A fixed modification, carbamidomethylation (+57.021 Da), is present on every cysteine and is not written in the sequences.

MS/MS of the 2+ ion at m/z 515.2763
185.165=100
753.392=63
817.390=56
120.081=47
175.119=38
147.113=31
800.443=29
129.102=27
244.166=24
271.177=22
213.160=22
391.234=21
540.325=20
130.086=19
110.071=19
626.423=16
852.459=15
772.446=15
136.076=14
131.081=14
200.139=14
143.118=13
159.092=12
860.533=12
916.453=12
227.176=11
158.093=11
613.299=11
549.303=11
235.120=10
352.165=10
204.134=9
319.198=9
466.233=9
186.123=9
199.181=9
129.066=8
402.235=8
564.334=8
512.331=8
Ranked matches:
1) IVGFFM[Oxidation]ATK [99%]
Elemental formula: C49H76N10O12S | Precursor error: +1.5 ppm | Backbone bonds with an ion: 6 of 8 | Source protein: DUF342 domain-containing protein (GQ588_11455, A0A857DJT6) | Protein's organism: Dehalobacter restrictus | Measured neutral mass: 1028.538 Da | Residues whose order the peaks leave open: G3-F4, A7-T8
Ion assignments:
185.165=100 a2
753.392=63 y7-CH4SO
817.390=56 y7
120.081=47 F immonium
175.119=38 ?
147.113=31 y1
800.443=29 ?
129.102=27 y1-H2O
244.166=24 ?
271.177=22 ?
213.160=22 b2
391.234=21 ?
540.325=20 ?
130.086=19 y1-NH3
110.071=19 ?
626.423=16 ?
852.459=15 y8-CH4SO
772.446=15 ?
136.076=14 ?
131.081=14 ?
200.139=14 ?
143.118=13 ?
159.092=12 ?
860.533=12 ?
916.453=12 y8
227.176=11 ?
158.093=11 ?
613.299=11 y5
549.303=11 y5-CH4SO
235.120=10 ?
352.165=10 GFF internal
204.134=9 ?
319.198=9 y3
466.233=9 y4
186.123=9 ?
199.181=9 ?
129.066=8 ?
402.235=8 y4-CH4SO
564.334=8 ?
512.331=8 ?

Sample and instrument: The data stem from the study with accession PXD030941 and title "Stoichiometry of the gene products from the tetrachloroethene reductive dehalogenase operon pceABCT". Biological source: Dehalobacter restrictus. Peptides were produced with trypsin as the protease. Fragment spectra were generated by HCD and measured on Orbitrap Exploris 480.